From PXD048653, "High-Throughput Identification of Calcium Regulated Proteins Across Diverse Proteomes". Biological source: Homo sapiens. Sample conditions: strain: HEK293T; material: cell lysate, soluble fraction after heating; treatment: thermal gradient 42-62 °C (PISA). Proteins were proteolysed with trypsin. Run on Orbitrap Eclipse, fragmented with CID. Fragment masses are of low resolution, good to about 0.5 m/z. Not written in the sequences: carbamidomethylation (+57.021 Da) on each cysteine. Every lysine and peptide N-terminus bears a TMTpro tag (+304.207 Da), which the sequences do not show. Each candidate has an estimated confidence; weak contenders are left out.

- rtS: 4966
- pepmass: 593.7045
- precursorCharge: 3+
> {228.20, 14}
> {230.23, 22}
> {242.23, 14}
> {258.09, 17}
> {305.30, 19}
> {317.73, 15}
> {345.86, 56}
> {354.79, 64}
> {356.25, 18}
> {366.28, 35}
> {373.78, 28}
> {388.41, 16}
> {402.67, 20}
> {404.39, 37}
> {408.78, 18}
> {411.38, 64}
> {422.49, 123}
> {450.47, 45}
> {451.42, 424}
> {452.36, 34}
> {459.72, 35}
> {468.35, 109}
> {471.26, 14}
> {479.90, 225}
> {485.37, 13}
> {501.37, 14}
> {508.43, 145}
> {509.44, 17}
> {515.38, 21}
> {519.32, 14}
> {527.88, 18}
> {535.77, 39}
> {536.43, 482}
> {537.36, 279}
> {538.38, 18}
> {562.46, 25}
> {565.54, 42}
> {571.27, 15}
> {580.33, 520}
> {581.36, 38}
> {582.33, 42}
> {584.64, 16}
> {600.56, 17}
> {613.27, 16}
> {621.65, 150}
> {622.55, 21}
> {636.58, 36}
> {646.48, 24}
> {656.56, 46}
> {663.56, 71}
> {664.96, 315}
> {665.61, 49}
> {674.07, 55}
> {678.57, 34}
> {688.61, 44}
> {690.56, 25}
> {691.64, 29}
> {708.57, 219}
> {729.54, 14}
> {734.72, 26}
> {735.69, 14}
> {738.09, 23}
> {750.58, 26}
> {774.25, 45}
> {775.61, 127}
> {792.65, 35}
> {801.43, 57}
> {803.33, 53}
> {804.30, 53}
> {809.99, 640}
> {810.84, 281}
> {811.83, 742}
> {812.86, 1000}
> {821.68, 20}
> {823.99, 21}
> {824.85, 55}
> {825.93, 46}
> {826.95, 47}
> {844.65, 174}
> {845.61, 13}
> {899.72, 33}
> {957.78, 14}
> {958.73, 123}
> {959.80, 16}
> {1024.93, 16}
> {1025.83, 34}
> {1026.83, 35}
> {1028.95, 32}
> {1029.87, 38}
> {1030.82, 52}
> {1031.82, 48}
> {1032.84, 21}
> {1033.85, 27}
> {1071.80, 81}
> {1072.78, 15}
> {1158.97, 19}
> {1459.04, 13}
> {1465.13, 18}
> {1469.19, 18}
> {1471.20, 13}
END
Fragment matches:
- 451.42: y1 +K
- 508.43: y2 +G
- 621.65: y3 +L
- 750.58: y4 +E
- 1033.85: y7 +LGL
- 688.61: y10++ +ADR
- 404.39: b1 +V
- 373.78: b4++ +ADR
- 1029.87: b7 +LGL
- 515.38: b7++
- 580.33: b8++ +E
- 636.58: b9++ +L
- 664.96: b10++ +G
- 562.46: a3
- 452.36: y1 M+1
- 509.44: y2 M+1
- 622.55: y3 M+1
Likeliest peptide: VADRLGLELGK [95%]
Mods: only the fixed ones | Mass error: +0.3 ppm | Bond coverage: 6 of 10 | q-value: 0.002 | Taxon: Homo sapiens